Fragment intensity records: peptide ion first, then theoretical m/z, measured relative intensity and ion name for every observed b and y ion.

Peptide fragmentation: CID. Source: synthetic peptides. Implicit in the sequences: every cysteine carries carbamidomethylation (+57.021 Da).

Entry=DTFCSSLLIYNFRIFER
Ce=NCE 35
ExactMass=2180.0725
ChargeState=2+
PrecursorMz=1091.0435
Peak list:
1. 1965.005  0.2 y15+
2. 1877.925  0.3 b15+
3. 1730.857  1.0 b14+
4. 1657.906  0.7 y13+
5. 1617.773  1.0 b13+
6. 1570.874  0.4 y12+
7. 1483.842  0.3 y11+
8. 1461.672  0.3 b12+
9. 1370.758  0.8 y10+
10. 1314.604  0.1 b11+
11. 1257.674  1.1 y9+
12. 1200.561  0.7 b10+
13. 1144.590  1.4 y8+
14. 1037.497  5.3 b9+
15. 1033.530  100.0 y16++
16. 1003.988  1.1 b16++
17. 983.006  2.8 y15++
18. 981.526  0.8 y7+
19. 939.466  1.2 b15++
20. 924.413  2.1 b8+
21. 909.472  1.0 y14++
22. 867.484  1.0 y6+
23. 829.457  1.6 y13++
24. 811.329  0.6 b7+
25. 809.390  0.9 b13++
26. 785.941  2.3 y12++
27. 742.425  1.7 y11++
28. 720.415  0.4 y5+
29. 698.245  0.3 b6+
30. 629.341  0.7 y9++
31. 611.213  0.4 b5+
32. 572.799  0.4 y8++
33. 564.314  1.5 y4+
34. 524.181  0.7 b4+
35. 451.230  1.1 y3+
36. 364.150  0.3 b3+

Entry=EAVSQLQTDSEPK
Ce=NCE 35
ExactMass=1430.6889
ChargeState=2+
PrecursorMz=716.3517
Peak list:
1. 1302.654  0.1 y12+
2. 1285.591  0.7 b12+
3. 1231.616  5.1 y11+
4. 1188.538  27.6 b11+
5. 1132.548  76.0 y10+
6. 1059.495  7.8 b10+
7. 1045.516  23.3 y9+
8. 972.463  10.0 b9+
9. 917.457  100.0 y8+
10. 857.436  6.0 b8+
11. 804.373  97.9 y7+
12. 756.389  13.4 b7+
13. 676.315  72.9 y6+
14. 651.830  2.5 y12++
15. 628.330  21.5 b6+
16. 616.312  46.5 y11++
17. 575.267  25.6 y5+
18. 566.778  45.0 y10++
19. 523.262  5.7 y9++
20. 515.246  13.5 b5+
21. 460.240  19.4 y4+
22. 459.232  0.6 y8++
23. 402.690  0.3 y7++
24. 387.187  3.4 b4+
25. 373.208  7.4 y3+
26. 338.661  0.1 y6++
27. 300.155  10.4 b3+
28. 244.166  29.9 y2+
29. 201.087  0.7 b2+

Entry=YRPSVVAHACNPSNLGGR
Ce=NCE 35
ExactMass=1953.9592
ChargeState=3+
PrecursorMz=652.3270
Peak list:
1. 1635.802  0.1 y16+
2. 1352.653  0.7 b12+
3. 1352.649  0.7 y13+
4. 1255.600  2.2 b11+
5. 1253.580  2.2 y12+
6. 1182.543  4.2 y11+
7. 1141.557  0.8 b10+
8. 1045.484  46.2 y10+
9. 981.526  6.7 b9+
10. 974.447  67.3 y9+
11. 910.489  25.0 b8+
12. 896.455  3.0 y17++
13. 890.931  8.3 b17++
14. 862.420  6.2 b16++
15. 833.910  7.5 b15++
16. 818.405  71.8 y16++
17. 814.417  48.9 y8+
18. 777.368  14.0 b14++
19. 773.430  82.6 b7+
20. 769.878  4.3 y15++
21. 726.362  3.9 y14++
22. 720.346  6.6 b13++
23. 702.393  22.6 b6+
24. 700.374  100.0 y7+
25. 676.830  7.1 b12++
26. 676.828  7.1 y13++
27. 628.304  99.5 b11++
28. 627.294  21.0 y12++
29. 603.325  21.6 b5+
30. 603.321  21.6 y6+
31. 591.775  35.1 y11++
32. 571.282  26.8 b10++
33. 523.246  6.0 y10++
34. 516.289  10.2 y5+
35. 504.257  1.2 b4+
36. 491.267  62.8 b9++
37. 487.727  3.3 y9++
38. 455.748  66.7 b8++
39. 417.224  1.3 b3+
40. 402.246  4.7 y4+
41. 387.219  4.8 b7++
42. 351.700  3.2 b6++
43. 350.690  4.0 y7++
44. 320.172  15.4 b2+
45. 302.166  0.6 b5++
46. 302.164  0.6 y6++
47. 289.162  4.5 y3+
48. 232.140  2.5 y2+
49. 209.116  3.8 b3++

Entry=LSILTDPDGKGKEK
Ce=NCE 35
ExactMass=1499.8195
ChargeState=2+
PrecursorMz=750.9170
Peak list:
1. 1387.743  0.1 y13+
2. 1354.721  4.2 b13+
3. 1300.711  1.1 y12+
4. 1225.679  6.4 b12+
5. 1187.627  7.9 y11+
6. 1097.584  1.3 b11+
7. 1074.543  24.2 y10+
8. 1040.562  2.8 b10+
9. 973.495  15.5 y9+
10. 912.467  2.0 b9+
11. 858.468  100.0 y8+
12. 855.446  6.3 b8+
13. 761.415  1.3 y7+
14. 740.419  0.6 b7+
15. 694.375  9.5 y13++
16. 677.864  16.3 b13++
17. 650.859  15.2 y12++
18. 646.388  25.6 y6+
19. 643.366  25.2 b6+
20. 613.343  0.6 b12++
21. 594.317  8.1 y11++
22. 589.367  1.6 y5+
23. 549.295  0.1 b11++
24. 537.775  3.1 y10++
25. 528.339  2.8 b5+
26. 487.251  1.1 y9++
27. 461.272  5.2 y4+
28. 429.738  2.6 y8++
29. 427.292  4.6 b4+
30. 404.250  0.9 y3+
31. 381.211  1.9 y7++
32. 314.207  5.6 b3+
33. 276.155  1.0 y2+

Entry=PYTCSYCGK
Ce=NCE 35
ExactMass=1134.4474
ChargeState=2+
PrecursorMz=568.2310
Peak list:
1. 1038.402  14.4 y8+
2. 989.349  1.9 b8+
3. 932.328  2.2 b7+
4. 875.339  100.0 y7+
5. 774.291  25.2 y6+
6. 772.297  1.5 b6+
7. 614.260  10.9 y5+
8. 609.234  1.1 b5+
9. 527.228  5.5 y4+
10. 522.202  4.3 b4+
11. 519.705  3.4 y8++
12. 438.173  1.7 y7++
13. 387.649  0.5 y6++
14. 364.165  5.1 y3+
15. 362.171  9.0 b3+
16. 264.118  0.1 y4++
17. 261.123  20.3 b2+
18. 204.134  2.7 y2+

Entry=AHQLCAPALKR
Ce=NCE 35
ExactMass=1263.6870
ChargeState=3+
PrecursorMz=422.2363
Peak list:
1. 962.488  1.0 b9+
2. 928.540  0.2 y8+
3. 849.404  1.4 b8+
4. 815.456  8.0 y7+
5. 681.314  27.6 b6+
6. 655.425  14.5 y6+
7. 610.277  12.9 b5+
8. 597.332  2.8 y10++
9. 584.388  100.0 y5+
10. 528.803  78.6 y9++
11. 487.335  22.2 y4+
12. 464.773  52.9 y8++
13. 450.246  10.3 b4+
14. 416.298  74.5 y3+
15. 408.231  16.4 y7++
16. 389.687  6.6 b7++
17. 341.160  7.9 b6++
18. 337.162  17.8 b3+
19. 328.216  9.3 y6++
20. 305.642  8.6 b5++
21. 303.214  12.0 y2+
22. 292.698  95.9 y5++
23. 244.171  1.6 y4++
24. 225.627  2.4 b4++
25. 209.103  70.4 b2+
26. 175.119  11.0 y1+
27. 169.085  2.9 b3++
28. 152.111  0.3 y2++

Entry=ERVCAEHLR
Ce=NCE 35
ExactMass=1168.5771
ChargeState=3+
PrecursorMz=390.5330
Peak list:
1. 882.389  0.5 b7+
2. 785.372  0.6 y6+
3. 745.330  10.2 b6+
4. 625.342  6.3 y5+
5. 616.287  13.5 b5+
6. 554.305  12.6 y4+
7. 545.250  9.5 b4+
8. 520.775  4.8 y8++
9. 498.240  9.6 b8++
10. 442.724  10.6 y7++
11. 441.698  14.4 b7++
12. 425.262  100.0 y3+
13. 393.190  1.7 y6++
14. 373.169  18.2 b6++
15. 313.174  8.2 y5++
16. 308.647  3.9 b5++
17. 288.203  23.9 y2+
18. 286.151  4.3 b2+
19. 277.656  3.9 y4++
20. 273.129  3.6 b4++
21. 213.135  18.6 y3++
22. 193.113  0.8 b3++
23. 175.119  10.0 y1+
24. 143.579  0.3 b2++

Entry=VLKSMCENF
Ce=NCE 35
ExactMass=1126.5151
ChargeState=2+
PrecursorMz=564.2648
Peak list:
1. 1028.454  6.7 y8+
2. 962.443  28.8 b8+
3. 915.370  100.0 y7+
4. 848.400  28.3 b7+
5. 787.275  60.1 y6+
6. 719.358  19.4 b6+
7. 700.243  5.0 y5+
8. 569.202  1.4 y4+
9. 559.327  10.1 b5+
10. 514.731  5.7 y8++
11. 481.725  36.7 b8++
12. 458.189  1.5 y7++
13. 428.287  4.5 b4+
14. 424.704  1.9 b7++
15. 409.172  8.3 y3+
16. 360.183  0.6 b6++
17. 341.255  14.5 b3+
18. 280.167  14.3 b5++
19. 280.129  14.3 y2+
20. 213.160  21.6 b2+
21. 166.086  6.1 y1+

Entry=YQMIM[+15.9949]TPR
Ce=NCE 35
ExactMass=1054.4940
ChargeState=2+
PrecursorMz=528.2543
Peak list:
1. 892.438  0.7 y7+
2. 881.390  0.2 b7+
3. 784.337  1.8 b6+
4. 764.379  100.0 y6+
5. 683.289  3.3 b5+
6. 633.339  23.8 y5+
7. 536.254  1.3 b4+
8. 520.255  15.8 y4+
9. 446.723  4.1 y7++
10. 423.170  12.2 b3+
11. 382.693  1.3 y6++
12. 373.219  6.7 y3+
13. 317.173  0.2 y5++
14. 292.129  43.5 b2+
15. 272.172  3.4 y2+
16. 175.119  0.5 y1+

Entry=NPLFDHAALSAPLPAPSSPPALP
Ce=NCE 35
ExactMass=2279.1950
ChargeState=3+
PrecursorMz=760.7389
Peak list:
1. 1808.954  0.1 y19+
2. 1786.912  0.1 b18+
3. 1515.795  0.4 b15+
4. 1347.706  3.5 b13+
5. 1301.710  0.2 y14+
6. 1234.621  1.5 b12+
7. 1214.678  0.3 y13+
8. 1143.641  12.4 y12+
9. 1137.569  8.8 b11+
10. 1083.583  100.0 y22++
11. 1083.073  100.0 b22++
12. 1066.532  3.0 b10+
13. 1046.588  1.5 y11+
14. 1035.057  0.1 y21++
15. 979.500  2.2 b9+
16. 978.515  0.7 y20++
17. 933.504  17.0 y10+
18. 893.960  5.0 b18++
19. 866.416  2.0 b8+
20. 850.444  1.0 b17++
21. 847.467  0.6 y18++
22. 836.451  0.5 y9+
23. 806.928  0.3 b16++
24. 795.378  0.4 b7+
25. 765.414  0.3 y8+
26. 722.883  39.2 b14++
27. 674.356  23.0 b13++
28. 668.361  0.3 y7+
29. 617.814  3.1 b12++
30. 587.282  0.6 b5+
31. 581.329  0.7 y6+
32. 569.288  10.6 b11++
33. 533.769  1.6 b10++
34. 494.297  1.4 y5+
35. 490.253  1.7 b9++
36. 472.255  0.3 b4+
37. 433.711  0.6 b8++
38. 398.193  0.6 b7++
39. 397.245  1.6 y4+
40. 325.187  0.2 b3+
41. 300.192  0.2 y3+
42. 229.155  0.5 y2+

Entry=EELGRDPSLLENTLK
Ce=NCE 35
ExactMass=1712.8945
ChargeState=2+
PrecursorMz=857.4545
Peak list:
1. 1584.859  0.6 y14+
2. 1567.796  13.5 b14+
3. 1455.817  4.6 y13+
4. 1454.712  6.9 b13+
5. 1353.664  6.7 b12+
6. 1342.733  2.5 y12+
7. 1285.711  1.1 y11+
8. 1239.622  32.2 b11+
9. 1129.610  8.1 y10+
10. 1110.579  26.3 b10+
11. 1014.583  100.0 y9+
12. 997.495  22.4 b9+
13. 917.530  2.2 y8+
14. 884.411  3.6 b8+
15. 830.498  11.1 y7+
16. 797.379  4.2 b7+
17. 792.933  31.5 y14++
18. 784.402  10.2 b14++
19. 728.412  59.1 y13++
20. 727.860  10.0 b13++
21. 717.414  9.0 y6+
22. 700.326  93.8 b6+
23. 671.870  5.2 y12++
24. 643.359  2.2 y11++
25. 620.314  4.6 b11++
26. 604.330  12.9 y5+
27. 585.299  7.4 b5+
28. 555.793  1.7 b10++
29. 499.251  0.5 b9++
30. 475.287  13.4 y4+
31. 459.269  1.2 y8++
32. 429.198  0.1 b4+
33. 415.753  0.3 y7++
34. 372.177  0.1 b3+
35. 361.245  3.1 y3+
36. 260.197  2.6 y2+
37. 259.092  0.5 b2+

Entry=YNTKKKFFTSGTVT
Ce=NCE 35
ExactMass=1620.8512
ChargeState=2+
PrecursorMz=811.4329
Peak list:
1. 1502.800  0.1 b13+
2. 1458.795  0.1 y13+
3. 1403.732  0.5 b12+
4. 1344.752  1.0 y12+
5. 1302.684  0.8 b11+
6. 1245.663  1.6 b10+
7. 1243.704  1.4 y11+
8. 1158.631  4.7 b9+
9. 1115.609  6.8 y10+
10. 1057.583  6.3 b8+
11. 987.515  5.8 y9+
12. 910.515  3.6 b7+
13. 859.420  1.3 y8+
14. 763.446  4.3 b6+
15. 751.904  100.0 b13++
16. 729.901  6.9 y13++
17. 712.351  2.8 y7+
18. 702.370  13.8 b12++
19. 672.880  4.2 y12++
20. 651.846  1.9 b11++
21. 635.351  3.6 b5+
22. 623.335  3.7 b10++
23. 622.356  0.6 y11++
24. 579.819  0.9 b9++
25. 565.283  1.2 y6+
26. 558.308  0.4 y10++
27. 529.295  0.5 b8++
28. 507.256  0.6 b4+
29. 494.261  0.3 y9++
30. 464.235  0.6 y5+
31. 455.761  0.1 b7++
32. 379.161  1.6 b3+
33. 377.203  0.2 y4+
34. 320.182  0.1 y3+
35. 278.114  1.8 b2+